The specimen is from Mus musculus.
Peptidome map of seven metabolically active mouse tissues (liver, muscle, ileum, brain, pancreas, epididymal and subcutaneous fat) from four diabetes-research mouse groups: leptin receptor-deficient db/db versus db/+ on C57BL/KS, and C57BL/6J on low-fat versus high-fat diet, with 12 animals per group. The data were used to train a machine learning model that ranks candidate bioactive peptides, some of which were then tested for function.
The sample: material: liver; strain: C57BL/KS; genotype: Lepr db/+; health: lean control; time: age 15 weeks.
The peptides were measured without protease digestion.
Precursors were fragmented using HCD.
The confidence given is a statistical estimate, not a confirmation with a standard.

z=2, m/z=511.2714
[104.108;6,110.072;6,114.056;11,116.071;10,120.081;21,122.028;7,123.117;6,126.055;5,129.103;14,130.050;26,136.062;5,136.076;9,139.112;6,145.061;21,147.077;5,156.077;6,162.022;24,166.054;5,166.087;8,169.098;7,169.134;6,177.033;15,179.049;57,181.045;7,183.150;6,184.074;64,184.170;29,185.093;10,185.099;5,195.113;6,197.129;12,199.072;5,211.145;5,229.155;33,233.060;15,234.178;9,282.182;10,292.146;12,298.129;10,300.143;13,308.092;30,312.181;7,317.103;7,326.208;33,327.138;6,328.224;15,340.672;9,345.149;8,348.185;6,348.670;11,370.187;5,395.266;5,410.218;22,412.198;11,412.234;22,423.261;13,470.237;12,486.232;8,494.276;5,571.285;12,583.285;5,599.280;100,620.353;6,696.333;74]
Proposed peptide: [+42.0106]-AAEREPPPL (confidence 0.99)
Modifications: acetylation on the N-terminus
Formula: C45H72N12O15
Mass error: +4.1 ppm
Cleavages seen: 6 of 8
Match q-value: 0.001
Protein's organism: Mus musculus
Neutral mass: 1020.528 Da
Assigned peaks:
m/z 599.280: b5
m/z 696.333: b6
m/z 326.208: y3
m/z 229.155: y2
m/z 410.218: y7-H2O(2+)
m/z 300.143: b5(2+)
m/z 423.261: y4
m/z 571.285: a5
m/z 470.237: b4
m/z 348.670: b6(2+)
m/z 114.056: b1
m/z 185.093: b2
m/z 486.232: int(AERE)
m/z 211.145: y2-H2O